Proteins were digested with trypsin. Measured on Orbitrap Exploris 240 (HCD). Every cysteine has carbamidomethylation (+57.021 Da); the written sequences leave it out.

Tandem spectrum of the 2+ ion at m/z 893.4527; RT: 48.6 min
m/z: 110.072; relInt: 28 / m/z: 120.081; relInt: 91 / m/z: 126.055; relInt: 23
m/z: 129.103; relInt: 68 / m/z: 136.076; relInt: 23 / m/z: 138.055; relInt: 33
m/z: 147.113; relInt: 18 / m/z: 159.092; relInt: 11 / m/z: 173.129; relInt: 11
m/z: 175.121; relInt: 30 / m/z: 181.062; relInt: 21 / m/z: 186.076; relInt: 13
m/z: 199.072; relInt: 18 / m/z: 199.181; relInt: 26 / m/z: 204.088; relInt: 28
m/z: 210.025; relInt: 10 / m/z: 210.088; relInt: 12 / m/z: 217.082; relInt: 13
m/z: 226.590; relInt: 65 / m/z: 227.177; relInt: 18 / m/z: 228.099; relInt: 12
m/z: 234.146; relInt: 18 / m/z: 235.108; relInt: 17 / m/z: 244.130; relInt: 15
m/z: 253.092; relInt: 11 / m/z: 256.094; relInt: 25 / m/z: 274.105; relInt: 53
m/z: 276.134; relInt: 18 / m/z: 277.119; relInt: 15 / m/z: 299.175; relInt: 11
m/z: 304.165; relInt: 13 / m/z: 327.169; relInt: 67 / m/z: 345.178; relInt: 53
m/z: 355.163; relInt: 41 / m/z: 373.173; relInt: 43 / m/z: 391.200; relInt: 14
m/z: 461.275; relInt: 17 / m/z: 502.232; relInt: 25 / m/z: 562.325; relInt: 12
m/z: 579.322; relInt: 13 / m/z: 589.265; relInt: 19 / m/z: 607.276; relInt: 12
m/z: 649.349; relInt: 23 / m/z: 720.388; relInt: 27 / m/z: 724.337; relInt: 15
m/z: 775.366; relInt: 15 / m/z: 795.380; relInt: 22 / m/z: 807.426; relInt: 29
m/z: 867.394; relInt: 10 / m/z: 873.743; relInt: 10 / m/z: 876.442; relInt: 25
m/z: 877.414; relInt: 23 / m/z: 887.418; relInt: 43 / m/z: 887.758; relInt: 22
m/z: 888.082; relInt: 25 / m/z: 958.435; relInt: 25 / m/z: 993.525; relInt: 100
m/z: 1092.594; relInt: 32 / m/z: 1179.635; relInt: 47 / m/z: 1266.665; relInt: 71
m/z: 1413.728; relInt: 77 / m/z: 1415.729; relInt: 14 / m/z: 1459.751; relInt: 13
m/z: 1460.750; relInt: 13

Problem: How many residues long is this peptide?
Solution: The peptide is 18 residues long.

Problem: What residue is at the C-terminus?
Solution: K, that is, lysine.

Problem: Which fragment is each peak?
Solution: 120.081 [immonium F] | 129.103 [y1-H2O] | 147.113 [y1] | 199.072 [b2-H2O] | 217.082 [b2] | 234.146 [y2] | 235.108 [internal-FS] | 244.130 [internal-SGV] | 256.094 [b3-H2O] | 274.105 [b3] | 304.165 [internal-GVF] | 345.178 [a4] | 355.163 [b4-H2O] | 373.173 [b4] | 391.200 [internal-SGVF] | 461.275 [y4] | 502.232 [b5-H2O] | 562.325 [y5] | 589.265 [b6-H2O] | 607.276 [b6] | 649.349 [y6] | 720.388 [y7] | 775.366 [b8-H2O] | 807.426 [y8] | 876.442 [y9-H2O] | 993.525 [y10] | 1092.594 [y11] | 1179.635 [y12] | 1266.665 [y13] | 1413.728 [y14]

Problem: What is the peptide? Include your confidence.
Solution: ESGVFSSVVSSASTNLSK - 0.99

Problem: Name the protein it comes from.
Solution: Glycosyltransferase-like KOBITO 1 (ELD1, Q9C9Z9), residues 456 to 473 (shared; other genes: 1).

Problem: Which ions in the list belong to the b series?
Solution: b2, b3, b4 and b6.

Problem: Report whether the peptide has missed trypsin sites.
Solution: The peptide contains none.

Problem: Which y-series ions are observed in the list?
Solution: y1, y2, y4, y5, y6, y7, y8, y10, y11, y12, y13 and y14.